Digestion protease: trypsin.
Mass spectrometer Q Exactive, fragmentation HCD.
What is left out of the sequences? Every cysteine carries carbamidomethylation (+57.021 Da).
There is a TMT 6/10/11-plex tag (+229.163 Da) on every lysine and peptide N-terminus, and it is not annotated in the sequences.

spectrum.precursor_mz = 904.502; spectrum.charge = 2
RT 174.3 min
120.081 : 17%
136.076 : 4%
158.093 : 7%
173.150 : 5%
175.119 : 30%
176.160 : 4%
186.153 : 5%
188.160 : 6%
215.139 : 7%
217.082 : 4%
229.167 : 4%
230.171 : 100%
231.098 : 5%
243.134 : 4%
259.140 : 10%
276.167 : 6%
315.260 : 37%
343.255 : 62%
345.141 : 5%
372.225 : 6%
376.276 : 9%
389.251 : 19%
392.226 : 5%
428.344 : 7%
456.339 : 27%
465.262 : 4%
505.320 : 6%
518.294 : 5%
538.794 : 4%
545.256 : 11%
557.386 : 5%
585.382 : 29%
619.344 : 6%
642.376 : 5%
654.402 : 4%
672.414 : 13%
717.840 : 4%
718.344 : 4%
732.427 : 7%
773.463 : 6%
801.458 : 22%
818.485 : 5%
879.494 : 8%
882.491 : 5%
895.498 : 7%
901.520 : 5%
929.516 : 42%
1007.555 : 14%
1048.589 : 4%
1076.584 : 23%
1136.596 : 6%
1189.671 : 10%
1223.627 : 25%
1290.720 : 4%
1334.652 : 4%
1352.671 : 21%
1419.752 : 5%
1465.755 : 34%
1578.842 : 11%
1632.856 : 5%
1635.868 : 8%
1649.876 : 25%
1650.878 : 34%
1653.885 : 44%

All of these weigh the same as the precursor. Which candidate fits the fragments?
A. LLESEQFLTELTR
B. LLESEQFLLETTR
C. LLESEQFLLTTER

A = LLESEQFLTELTR.

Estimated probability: 0.99
Identified fragments:
ion	m/z
imm(F)	120.08
y1-17	158.09
y1	175.12
internal LT	215.14
internal ES	217.08
whole tag	230.17
internal TE	231.10
internal LE	243.13
y2-17	259.14
y2	276.17
a1	315.26
b1	343.26
internal SEQ	345.14
y3-17	372.23
y3	389.25
a2	428.34
b2	456.34
y4	518.29
a3	557.39
b3	585.38
y5	619.34
b4-18	654.40
b4	672.41
y6	732.43
a5	773.46
b5	801.46
y7	879.49
precursor-18^2	895.50
a6	901.52
b6	929.52
y8	1007.56
a7	1048.59
b7	1076.58
y9	1136.60
b8	1189.67
y10	1223.63
b9	1290.72
y11-18	1334.65
y11	1352.67
b10	1419.75
y12	1465.76